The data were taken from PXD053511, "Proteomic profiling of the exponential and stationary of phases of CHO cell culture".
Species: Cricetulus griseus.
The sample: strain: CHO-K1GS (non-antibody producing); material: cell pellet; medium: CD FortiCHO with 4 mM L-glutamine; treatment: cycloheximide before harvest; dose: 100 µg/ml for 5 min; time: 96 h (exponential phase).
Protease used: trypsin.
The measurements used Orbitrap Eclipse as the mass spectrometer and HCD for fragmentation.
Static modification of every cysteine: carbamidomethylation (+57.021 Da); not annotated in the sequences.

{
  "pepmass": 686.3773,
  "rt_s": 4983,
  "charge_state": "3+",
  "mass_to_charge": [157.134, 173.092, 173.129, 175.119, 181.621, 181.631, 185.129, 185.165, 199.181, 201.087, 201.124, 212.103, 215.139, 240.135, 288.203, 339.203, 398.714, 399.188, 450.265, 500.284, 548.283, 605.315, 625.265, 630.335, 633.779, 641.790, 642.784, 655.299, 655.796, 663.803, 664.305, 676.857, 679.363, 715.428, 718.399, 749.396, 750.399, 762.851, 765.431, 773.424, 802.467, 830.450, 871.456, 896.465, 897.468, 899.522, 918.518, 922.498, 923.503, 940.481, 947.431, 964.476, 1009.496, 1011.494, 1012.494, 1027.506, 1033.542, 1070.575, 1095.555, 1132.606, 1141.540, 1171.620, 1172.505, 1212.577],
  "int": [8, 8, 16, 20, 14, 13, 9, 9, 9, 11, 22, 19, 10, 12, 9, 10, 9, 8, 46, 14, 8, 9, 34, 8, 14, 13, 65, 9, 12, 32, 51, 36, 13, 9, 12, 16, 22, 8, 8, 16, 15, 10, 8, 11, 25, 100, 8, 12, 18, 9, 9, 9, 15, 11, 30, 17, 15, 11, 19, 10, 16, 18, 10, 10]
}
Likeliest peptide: APVSLSSTAGSSLPSVDLLQK, probability 0.60
Precursor neutral mass: 2056.110 Da
Peak labels: 899.52 [y8], 450.27 [y8^2], 1027.51 [b12-H2O], 802.47 [y7], 940.48 [b11-H2O], 715.43 [y6], 871.46 [b10]